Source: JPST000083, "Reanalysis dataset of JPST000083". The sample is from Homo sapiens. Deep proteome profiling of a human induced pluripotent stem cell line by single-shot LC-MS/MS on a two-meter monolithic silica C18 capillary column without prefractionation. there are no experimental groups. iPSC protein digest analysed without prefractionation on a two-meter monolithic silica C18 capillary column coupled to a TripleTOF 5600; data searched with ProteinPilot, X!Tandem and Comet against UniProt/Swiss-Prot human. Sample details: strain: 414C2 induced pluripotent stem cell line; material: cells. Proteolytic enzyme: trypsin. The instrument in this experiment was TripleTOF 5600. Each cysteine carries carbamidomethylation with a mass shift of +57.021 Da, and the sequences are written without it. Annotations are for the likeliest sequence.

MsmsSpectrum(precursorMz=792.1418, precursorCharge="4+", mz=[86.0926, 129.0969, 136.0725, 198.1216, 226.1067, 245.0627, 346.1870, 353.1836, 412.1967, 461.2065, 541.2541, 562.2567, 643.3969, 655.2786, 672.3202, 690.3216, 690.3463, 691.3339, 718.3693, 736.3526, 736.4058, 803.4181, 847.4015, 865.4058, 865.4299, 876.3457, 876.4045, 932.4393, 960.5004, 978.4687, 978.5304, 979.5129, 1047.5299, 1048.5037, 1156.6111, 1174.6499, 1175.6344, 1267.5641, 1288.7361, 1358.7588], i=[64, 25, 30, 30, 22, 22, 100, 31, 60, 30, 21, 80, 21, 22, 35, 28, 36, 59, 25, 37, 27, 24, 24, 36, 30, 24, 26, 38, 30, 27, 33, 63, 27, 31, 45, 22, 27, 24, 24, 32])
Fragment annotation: 346.1870 -> y3; 461.2065 -> y4; 562.2567 -> y5; 690.3216 -> y6; 932.4393 -> y8; 1267.5641 -> y11; 736.3526 -> b7; 865.4058 -> b8; 847.4015 -> b8-H2O; 1156.6111 -> b11-H2O; 412.1967 -> internal PQW
Rank 1: ELDALGHELPVLAPQWEGYDELQTDGNR
Assignment confidence: 90%
Modifications: none; Calculated monoisotopic mass: 3164.5051 Da; Error: +10.4 ppm; Bonds covered: 8 of 27; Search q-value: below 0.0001; Source protein: BH3-interacting domain death agonist (BID, P55957); Location: 36-63; Species: Homo sapiens; Precursor neutral mass: 3164.538 Da; Order not shown by the fragments: E1-H7, L9-E17, G18-D20, E21-L22, G26-R28